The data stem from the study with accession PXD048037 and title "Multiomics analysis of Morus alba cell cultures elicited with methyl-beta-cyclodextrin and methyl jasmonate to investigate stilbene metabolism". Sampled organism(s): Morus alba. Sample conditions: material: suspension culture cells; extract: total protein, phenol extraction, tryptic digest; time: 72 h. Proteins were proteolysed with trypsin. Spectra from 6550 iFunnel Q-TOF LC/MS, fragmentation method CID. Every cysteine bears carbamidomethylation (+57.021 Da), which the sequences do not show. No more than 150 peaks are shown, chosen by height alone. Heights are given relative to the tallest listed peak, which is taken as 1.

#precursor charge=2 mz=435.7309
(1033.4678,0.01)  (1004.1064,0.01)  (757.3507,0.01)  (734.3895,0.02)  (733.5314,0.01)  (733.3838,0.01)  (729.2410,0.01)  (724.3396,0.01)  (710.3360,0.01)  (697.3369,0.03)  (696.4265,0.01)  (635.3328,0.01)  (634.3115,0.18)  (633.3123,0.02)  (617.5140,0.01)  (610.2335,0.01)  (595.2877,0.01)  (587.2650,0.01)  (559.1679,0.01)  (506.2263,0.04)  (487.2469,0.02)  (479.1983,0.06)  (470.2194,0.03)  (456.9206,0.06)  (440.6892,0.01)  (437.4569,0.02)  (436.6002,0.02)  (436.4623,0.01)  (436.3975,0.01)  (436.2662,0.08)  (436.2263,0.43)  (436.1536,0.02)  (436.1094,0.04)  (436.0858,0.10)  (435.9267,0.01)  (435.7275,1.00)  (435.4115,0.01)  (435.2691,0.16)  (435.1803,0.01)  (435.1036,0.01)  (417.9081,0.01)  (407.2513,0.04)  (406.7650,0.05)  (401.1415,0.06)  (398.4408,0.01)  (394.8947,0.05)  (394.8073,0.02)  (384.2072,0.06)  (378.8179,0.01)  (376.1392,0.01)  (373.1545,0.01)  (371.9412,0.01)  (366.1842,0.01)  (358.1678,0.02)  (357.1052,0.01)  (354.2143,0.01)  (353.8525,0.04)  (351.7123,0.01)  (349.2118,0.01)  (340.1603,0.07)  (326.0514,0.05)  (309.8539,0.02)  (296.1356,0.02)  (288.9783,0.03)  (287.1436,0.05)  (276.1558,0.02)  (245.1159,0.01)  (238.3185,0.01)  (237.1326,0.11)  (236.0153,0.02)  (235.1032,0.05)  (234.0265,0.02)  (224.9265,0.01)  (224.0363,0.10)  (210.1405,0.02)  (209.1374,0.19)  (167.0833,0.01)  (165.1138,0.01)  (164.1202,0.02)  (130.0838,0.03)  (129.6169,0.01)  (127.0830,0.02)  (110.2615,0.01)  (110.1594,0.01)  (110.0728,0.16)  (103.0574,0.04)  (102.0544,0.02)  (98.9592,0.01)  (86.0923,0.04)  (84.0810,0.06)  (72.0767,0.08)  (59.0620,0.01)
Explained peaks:
ion	m/z
y2 +EK	276.1558
y4 +PN	487.2469
y5 +F	634.3115
y6 +V	733.3838
b2 +HV	237.1326
b3 +F	384.2072
b5 +PN	595.2877
b6 +E	724.3396
y1-NH3	130.0838
y4-NH3	470.2194
b3-H2O	366.1842
a2	209.1374
p++	435.7275
imm. K-NH3	84.0810
imm. E	102.0544
imm. H	110.0728
a2 13C	210.1405
Proposed peptide: HVFPNEK
Conf.: 90%
PTMs: none; Mass error: +8.8 ppm; Cleavages seen: 5 of 6; Source protein: Succinate--CoA ligase [ADP-forming] subunit beta, mitochondrial (L484_005931, W9R0G6); Residues: 64-70; Measured neutral mass: 869.447 Da